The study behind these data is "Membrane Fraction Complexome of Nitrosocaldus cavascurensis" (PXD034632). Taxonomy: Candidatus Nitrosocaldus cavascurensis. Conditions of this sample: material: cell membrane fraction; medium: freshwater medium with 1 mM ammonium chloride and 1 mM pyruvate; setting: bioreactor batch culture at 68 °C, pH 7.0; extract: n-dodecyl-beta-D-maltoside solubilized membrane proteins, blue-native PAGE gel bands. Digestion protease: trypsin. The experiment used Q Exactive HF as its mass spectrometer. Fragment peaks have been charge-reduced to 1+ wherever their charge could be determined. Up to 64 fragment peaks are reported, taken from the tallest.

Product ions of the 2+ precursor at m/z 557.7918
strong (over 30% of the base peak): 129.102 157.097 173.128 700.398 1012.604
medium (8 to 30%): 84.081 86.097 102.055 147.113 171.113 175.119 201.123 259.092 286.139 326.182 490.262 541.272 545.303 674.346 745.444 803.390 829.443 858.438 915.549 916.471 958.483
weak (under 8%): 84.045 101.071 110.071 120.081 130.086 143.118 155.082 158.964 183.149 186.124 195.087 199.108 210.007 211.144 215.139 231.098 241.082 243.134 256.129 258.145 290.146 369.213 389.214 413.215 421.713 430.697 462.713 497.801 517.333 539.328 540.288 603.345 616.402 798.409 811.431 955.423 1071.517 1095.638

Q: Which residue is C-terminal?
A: It is arginine (R).

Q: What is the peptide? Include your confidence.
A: GVEEPITVDR
Confidence: 0.99

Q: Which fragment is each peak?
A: y6 = 700.398, a2 = 129.102, b2 = 157.097, int(TV-CO) = 173.128, y1 = 175.119, immonium L/I = 86.097, int(TV) = 201.123, y8 = 958.483, y4 = 490.262, y7 = 829.443, b3 = 286.139, int(EE) = 259.092, immonium E = 102.055, int(PI-CO) = 183.149, y5 = 603.345, immonium E-H2O = 84.045, int(EE-H2O) = 241.082, int(IT) = 215.139, int(EE-CO) = 231.098, y7-H2O = 811.431, int(PI) = 211.144, a3 = 258.145, y3 = 389.214, y2 = 290.146